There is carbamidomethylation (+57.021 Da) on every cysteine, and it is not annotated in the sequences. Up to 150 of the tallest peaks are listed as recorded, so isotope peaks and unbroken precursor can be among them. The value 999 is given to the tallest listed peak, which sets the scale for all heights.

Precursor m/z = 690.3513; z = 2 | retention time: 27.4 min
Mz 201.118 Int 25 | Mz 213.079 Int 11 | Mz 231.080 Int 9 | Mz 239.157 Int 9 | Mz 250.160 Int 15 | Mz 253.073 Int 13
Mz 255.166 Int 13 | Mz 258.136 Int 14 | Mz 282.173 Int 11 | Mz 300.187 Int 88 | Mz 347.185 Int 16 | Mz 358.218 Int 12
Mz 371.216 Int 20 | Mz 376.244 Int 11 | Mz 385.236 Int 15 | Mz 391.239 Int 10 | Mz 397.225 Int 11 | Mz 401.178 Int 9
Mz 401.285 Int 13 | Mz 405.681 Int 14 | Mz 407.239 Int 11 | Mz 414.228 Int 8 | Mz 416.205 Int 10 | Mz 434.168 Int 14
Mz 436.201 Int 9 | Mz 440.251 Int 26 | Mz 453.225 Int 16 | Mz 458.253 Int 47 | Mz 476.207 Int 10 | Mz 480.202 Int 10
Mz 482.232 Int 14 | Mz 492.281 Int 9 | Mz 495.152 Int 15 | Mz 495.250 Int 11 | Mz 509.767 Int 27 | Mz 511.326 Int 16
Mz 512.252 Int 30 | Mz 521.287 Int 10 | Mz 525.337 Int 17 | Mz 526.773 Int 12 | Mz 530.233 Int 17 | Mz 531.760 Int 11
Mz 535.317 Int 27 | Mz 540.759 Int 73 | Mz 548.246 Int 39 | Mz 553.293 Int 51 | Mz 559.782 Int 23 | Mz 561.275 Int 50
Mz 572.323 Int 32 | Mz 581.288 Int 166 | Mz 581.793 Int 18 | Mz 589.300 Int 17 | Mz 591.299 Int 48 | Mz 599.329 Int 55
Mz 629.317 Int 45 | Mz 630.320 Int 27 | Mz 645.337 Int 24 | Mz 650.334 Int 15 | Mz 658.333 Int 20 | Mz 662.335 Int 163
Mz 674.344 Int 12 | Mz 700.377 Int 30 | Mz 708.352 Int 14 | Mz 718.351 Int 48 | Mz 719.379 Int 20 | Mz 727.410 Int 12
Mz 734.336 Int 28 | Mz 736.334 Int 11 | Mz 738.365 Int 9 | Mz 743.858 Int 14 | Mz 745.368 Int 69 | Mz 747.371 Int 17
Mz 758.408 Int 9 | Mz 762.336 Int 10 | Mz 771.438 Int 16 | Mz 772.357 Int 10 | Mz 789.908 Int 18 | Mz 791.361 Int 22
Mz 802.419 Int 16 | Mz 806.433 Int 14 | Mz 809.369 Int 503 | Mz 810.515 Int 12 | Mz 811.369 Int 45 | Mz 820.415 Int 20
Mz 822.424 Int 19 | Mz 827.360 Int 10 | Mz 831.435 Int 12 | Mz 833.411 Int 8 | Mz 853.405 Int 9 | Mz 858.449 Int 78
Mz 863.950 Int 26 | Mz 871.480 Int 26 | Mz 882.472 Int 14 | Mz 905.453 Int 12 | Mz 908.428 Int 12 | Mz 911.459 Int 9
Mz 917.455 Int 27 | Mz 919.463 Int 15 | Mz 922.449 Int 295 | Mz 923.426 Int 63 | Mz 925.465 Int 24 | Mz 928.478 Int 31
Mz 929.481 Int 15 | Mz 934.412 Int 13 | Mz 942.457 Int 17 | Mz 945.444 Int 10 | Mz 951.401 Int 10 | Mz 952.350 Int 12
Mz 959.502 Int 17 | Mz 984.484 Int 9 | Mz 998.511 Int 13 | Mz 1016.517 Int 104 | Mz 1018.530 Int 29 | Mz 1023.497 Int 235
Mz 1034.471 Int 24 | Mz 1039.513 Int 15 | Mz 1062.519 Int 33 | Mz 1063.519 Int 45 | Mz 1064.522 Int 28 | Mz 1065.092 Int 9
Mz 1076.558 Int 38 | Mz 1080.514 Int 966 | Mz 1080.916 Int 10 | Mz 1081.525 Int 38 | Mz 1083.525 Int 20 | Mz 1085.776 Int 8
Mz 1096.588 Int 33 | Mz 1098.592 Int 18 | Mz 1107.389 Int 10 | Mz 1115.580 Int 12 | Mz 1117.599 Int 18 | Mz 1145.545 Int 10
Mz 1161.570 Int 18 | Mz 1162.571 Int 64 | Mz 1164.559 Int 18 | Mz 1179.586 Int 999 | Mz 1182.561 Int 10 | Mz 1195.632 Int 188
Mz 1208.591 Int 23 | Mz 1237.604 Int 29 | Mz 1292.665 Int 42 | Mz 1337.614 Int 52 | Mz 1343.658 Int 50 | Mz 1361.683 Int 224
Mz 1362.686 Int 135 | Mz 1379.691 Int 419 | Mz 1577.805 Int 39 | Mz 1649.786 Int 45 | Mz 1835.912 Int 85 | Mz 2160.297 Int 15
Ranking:
* SLVGTIM(+15.99)TVDEAK, secure, 99%
Mods: oxidation on M7 | Molecular formula: C58H102N14O22S | Monoisotopic mass: 1378.7014 Da | Explained intensity: 62% | Taxon: Periconia digitata | Neutral mass: 1378.688 Da | Order not fixed by the main ion series: V9-D10, A12-K13
Peaks accounted for: 1179.586: y11 | 1080.514: y10 | 809.369: y7 | 1379.691: precursor | 922.449: y8 | 1023.497: y9 | 581.288: y11-H2O++ | 662.335: y6 | 1016.517: y10-CH4SO | 300.187: b3 | 858.449: y8-CH4SO | 540.759: y10++ | 745.368: y7-CH4SO | 1162.571: b11 | 561.275: y5 | 458.253: b5 | 1292.665: y12 | 1081.525: y10 M+1 | 1062.519: y10-H2O | 700.377: b7-H2O | 512.252: y9++ | 440.251: b5-H2O | 791.361: y7-H2O | 1161.570: y11-H2O | 581.793: y11-H2O++ M+1 | 959.502: y9-CH4SO | 453.225: y8-NH3++ | 347.185: y3 | 1115.580: y11-CH4SO | 531.760: y10-H2O++

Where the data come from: The sample comes from Periconia digitata. The digest was prepared with trypsin. Spectra from timsTOF Pro.